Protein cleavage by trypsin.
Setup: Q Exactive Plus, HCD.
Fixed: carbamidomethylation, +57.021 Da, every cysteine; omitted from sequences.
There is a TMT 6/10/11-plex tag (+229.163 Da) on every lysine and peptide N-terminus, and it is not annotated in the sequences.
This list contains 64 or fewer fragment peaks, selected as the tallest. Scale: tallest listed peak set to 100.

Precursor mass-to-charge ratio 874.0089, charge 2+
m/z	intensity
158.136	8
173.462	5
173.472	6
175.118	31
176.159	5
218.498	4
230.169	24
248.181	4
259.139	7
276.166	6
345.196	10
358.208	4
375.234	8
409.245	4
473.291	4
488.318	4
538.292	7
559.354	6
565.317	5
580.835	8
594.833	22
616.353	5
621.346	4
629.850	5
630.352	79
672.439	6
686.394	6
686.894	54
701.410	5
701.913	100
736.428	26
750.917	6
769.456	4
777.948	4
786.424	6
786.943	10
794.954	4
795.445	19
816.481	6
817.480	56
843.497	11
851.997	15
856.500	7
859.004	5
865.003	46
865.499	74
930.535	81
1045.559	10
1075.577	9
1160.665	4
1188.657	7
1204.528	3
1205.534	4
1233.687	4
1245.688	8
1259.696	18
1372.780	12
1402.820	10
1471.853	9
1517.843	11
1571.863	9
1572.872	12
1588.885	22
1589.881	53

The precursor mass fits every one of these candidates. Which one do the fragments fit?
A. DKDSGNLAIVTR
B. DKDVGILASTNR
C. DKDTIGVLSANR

Answer: A

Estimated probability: 0.99
Ions assigned:
- 175.12: y1+
- 276.17: y2+
- 375.23: y3+
- 488.32: y4+
- 559.35: y5+
- 672.44: y6+
- 843.50: y8+
- 930.54: y9+
- 1045.56: y10+
- 1402.82: y11+
- 701.91: y11++
- 345.20: b1+
- 817.48: b3+
- 1075.58: b6+
- 538.29: b6++
- 1188.66: b7+
- 594.83: b7++
- 1259.70: b8+
- 630.35: b8++
- 1372.78: b9+
- 686.89: b9++
- 1471.85: b10+
- 736.43: b10++
- 259.14: y2-NH3+
- 358.21: y3-NH3+
- 769.46: y7-NH3+
- 621.35: b8-H2O++
- 777.95: b11-H2O++
- 1160.67: a7+
- 865.00: parent-H2O++
- 865.50: parent-NH3++
- 473.29: KD internal
- 230.17: cleaved tag